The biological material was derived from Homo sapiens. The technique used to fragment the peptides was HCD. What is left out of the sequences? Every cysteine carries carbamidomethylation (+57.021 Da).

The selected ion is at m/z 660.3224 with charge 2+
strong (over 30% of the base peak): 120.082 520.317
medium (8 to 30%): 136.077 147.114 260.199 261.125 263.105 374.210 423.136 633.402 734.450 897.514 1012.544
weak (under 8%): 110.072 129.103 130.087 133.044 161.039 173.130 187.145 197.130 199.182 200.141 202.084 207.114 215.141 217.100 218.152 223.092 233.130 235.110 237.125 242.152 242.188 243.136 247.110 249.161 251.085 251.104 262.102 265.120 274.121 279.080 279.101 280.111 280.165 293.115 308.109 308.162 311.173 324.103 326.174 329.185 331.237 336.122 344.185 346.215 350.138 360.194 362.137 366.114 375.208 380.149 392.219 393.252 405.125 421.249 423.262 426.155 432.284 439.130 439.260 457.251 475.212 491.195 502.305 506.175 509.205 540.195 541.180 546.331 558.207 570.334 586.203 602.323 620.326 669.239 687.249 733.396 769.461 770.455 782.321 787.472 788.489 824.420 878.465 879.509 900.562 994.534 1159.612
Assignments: 147.114 (y1); 260.199 (y2); 423.262 (y3); 520.317 (y4); 633.402 (y5); 734.450 (y6); 897.514 (y7); 1012.544 (y8); 1159.612 (y9); 308.109 (b2); 423.136 (b3); 586.203 (b4); 687.249 (b5); 129.103 (y1-H2O); 130.087 (y1-NH3); 242.188 (y2-H2O); 502.305 (y4-H2O); 879.509 (y7-H2O); 994.534 (y8-H2O); 405.125 (b3-H2O); 669.239 (b5-H2O); 782.321 (b6-H2O); 133.044 (a1); 280.111 (a2); 558.207 (a4); 187.145 (internal TI-CO); 197.130 (internal TI-H2O); 215.141 (internal TI); 233.130 (internal PY-CO); 235.110 (internal FD-CO); 237.125 (internal YT-CO); 247.110 (internal YT-H2O); 251.104 (internal DY-CO); 261.125 (internal PY); 263.105 (internal FD); 265.120 (internal YT); 279.101 (internal DY); 362.137 (internal DYT-H2O); 374.210 (internal IPY); 380.149 (internal DYT); 120.082 (F immonium); 136.077 (Y immonium)
Best candidate: CFDYTIPYIK 99%
Error: +2.6 ppm
Backbone bonds with an ion: 9 of 9
Protein match: Short/branched chain specific acyl-CoA dehydrogenase, mitochondrial (ACADSB, P45954)